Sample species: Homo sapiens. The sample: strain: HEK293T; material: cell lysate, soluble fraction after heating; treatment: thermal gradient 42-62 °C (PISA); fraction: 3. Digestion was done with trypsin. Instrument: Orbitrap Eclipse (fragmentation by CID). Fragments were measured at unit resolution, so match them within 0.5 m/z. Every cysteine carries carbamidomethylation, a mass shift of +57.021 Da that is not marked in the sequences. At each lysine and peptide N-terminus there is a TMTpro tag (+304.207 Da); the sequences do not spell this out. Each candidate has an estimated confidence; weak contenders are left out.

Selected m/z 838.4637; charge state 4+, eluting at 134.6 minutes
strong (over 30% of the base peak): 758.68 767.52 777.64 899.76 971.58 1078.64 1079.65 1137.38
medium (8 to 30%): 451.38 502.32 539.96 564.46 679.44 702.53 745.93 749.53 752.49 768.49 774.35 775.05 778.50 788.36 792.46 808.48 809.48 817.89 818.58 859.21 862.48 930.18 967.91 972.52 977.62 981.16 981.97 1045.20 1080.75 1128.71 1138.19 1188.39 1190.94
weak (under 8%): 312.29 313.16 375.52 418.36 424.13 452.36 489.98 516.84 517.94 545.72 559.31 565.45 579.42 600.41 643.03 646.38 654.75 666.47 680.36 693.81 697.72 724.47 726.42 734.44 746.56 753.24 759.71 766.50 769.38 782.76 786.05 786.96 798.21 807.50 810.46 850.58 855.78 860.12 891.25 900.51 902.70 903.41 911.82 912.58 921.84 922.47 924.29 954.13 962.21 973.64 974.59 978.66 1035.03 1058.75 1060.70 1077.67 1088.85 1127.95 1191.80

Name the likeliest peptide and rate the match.
#1 IFTTPLTPSQYYSGSKYEDLK [0.99]

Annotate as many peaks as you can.
b1 418.36
y1 451.38
y1 iso1 452.36
b7²⁺ 539.96
y2 564.46
b3 666.47
y3 679.44
y3 iso1 680.36
y6²⁺ 702.53
y7²⁺ 745.93
b4-H2O 749.53
y14³⁺ 758.68
b4 767.52
b4 iso1 768.49
b11²⁺ 777.64
y15³⁺ 792.46
y4 808.48
y4 iso1 809.48
b12²⁺ 859.21
y17³⁺ 862.48
y10²⁺ 899.76
y5 971.58
y5 iso1 972.52
b6 977.62
b6 iso1 978.66
y11²⁺ 981.16
y12²⁺ 1045.20
b7-H2O 1060.70
b7 1078.64
b7 iso1 1079.65
y14²⁺ 1137.38
b16²⁺ 1190.94

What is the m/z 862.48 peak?
The ion at m/z 862.48 is y17³⁺, corresponding to the last 17 residues (PLTPSQYYSGSKYEDLK), charge 3+.

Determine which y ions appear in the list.
y1, y2, y3, y4, y5, y6, y7, y10, y11, y12, y14, y15 and y17.

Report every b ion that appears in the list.
b1, b3, b4, b6, b7, b11, b12 and b16.

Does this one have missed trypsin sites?
Uncut after K16; total 1.